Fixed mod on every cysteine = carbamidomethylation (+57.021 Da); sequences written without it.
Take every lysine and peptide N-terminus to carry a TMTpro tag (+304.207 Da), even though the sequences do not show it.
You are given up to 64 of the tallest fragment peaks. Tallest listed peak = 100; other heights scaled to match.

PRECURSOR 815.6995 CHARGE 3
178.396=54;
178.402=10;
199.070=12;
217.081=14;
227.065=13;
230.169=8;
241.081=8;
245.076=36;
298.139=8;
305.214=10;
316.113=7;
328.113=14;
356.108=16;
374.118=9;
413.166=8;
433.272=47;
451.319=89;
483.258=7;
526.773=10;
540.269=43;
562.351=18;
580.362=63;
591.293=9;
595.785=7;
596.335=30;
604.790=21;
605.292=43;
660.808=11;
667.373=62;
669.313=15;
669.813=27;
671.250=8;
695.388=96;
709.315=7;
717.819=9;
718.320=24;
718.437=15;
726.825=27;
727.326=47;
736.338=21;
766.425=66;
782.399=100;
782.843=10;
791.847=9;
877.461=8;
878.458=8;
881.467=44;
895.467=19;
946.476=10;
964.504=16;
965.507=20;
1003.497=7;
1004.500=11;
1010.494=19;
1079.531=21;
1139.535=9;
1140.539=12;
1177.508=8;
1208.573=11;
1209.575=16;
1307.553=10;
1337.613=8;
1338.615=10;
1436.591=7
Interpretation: QYADVT(ph)DEEDEADEK
Estimated probability: 99%
Close rivals: n/a
Mods: phosphorylation on T6; Precursor mass error: +0.1 ppm; Share of listed intensity explained: 61%; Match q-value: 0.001; Protein: Coiled-coil domain-containing protein 43 (CCDC43, Q96MW1); Location: 134-148; Species: Homo sapiens; Observed mass: 2444.077 Da; Specificity: one end was not made by the enzyme; Order not shown by the fragments: T6-D7
Peak identities: int DE-CO = 217.081, int DE-H2O = 227.065, int DE = 245.076, cleaved tag = 305.214, int DEA = 316.113, int DEE-H2O = 356.108, int DEE = 374.118, b1 = 433.272, y1 = 451.319, y2-H2O = 562.351, y2 = 580.362, b2 = 596.335, b3 = 667.373, y3 = 695.388, y4 = 766.425, b4 = 782.399, y5-H2O = 877.461, y5-H2O iso1 = 878.458, b5 = 881.467, y5 = 895.467, b6-H3PO4 = 964.504, y6 = 1010.494, b7-H3PO4 = 1079.531, y7 = 1139.535, y7 iso1 = 1140.539, b7 = 1177.508, b8-H3PO4 = 1208.573, b8-H3PO4 iso1 = 1209.575, b9-H3PO4 = 1337.613, b9-H3PO4 iso1 = 1338.615

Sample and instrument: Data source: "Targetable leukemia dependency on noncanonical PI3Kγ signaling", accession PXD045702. Taxon: Homo sapiens. Conditions of this sample: extract: phosphopeptide enrichment (Fe-NTA). Proteins were proteolysed with trypsin. Note that the data were acquired on Orbitrap Fusion Lumos with HCD fragmentation.